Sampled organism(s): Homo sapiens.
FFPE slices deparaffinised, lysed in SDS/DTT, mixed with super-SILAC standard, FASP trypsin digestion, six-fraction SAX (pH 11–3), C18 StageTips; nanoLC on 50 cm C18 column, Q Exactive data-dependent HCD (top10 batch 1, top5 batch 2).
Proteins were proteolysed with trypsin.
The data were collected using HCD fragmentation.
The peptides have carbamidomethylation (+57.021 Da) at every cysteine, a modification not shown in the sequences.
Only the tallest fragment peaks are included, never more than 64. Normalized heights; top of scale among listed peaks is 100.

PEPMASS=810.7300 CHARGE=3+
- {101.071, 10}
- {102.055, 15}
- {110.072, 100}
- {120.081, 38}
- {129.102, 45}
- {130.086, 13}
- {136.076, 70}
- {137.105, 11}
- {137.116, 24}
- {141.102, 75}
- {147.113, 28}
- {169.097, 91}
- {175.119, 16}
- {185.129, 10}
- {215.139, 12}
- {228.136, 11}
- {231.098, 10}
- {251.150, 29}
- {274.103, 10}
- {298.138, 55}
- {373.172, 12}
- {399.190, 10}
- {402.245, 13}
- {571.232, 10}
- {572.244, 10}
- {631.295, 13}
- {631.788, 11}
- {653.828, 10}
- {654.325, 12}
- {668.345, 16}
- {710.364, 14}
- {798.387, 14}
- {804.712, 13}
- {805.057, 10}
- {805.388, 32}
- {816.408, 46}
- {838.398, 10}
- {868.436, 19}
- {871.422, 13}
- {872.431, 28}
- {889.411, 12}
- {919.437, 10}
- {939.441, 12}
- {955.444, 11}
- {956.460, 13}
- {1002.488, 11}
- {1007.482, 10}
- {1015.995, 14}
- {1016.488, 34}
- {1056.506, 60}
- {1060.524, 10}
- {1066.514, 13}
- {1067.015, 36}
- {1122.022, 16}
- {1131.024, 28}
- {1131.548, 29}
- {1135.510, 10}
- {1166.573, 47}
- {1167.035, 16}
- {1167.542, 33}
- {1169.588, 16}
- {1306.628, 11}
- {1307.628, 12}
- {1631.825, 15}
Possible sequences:
1) PAETGDVQPDIHLTSAEHENLR selected as M+1 (prob. 85%)
2) other (prob. 15%)
Modified residues: none | Chemical formula: C102H161N31O38 | Calculated monoisotopic mass: 2428.1619 Da | Source protein: PH and SEC7 domain-containing protein 4 (PSD4, Q8NDX1) | Protein positions: 526-547 | Organism: Homo sapiens | Neutral mass: 2429.168 Da (M+1 peak)
Marked peaks:
101.071	Q immonium
102.055	E immonium
110.072	H immonium
141.102	a2
169.097	b2
175.119	y1
215.139	internal-LT
231.098	internal-ET
251.150	internal-IH
274.103	internal-TGD
298.138	b3
373.172	internal-TGDV
399.190	b4
402.245	y3
571.232	b6
653.828	y11++
654.325	y11++ iso1
668.345	y5
710.364	y12++
804.712	prec-NH3+++
816.408	y14++
868.436	y7
871.422	y15-H2O++
955.444	y8
1007.482	y18-NH3++
1015.995	y18++
1016.488	y18++ iso1
1056.506	y9
1066.514	y19++
1067.015	y19++ iso1
1122.022	y20-H2O++
1131.024	y20++
1166.573	y21++
1169.588	y10
1306.628	y11
1307.628	y11 iso1
1631.825	y14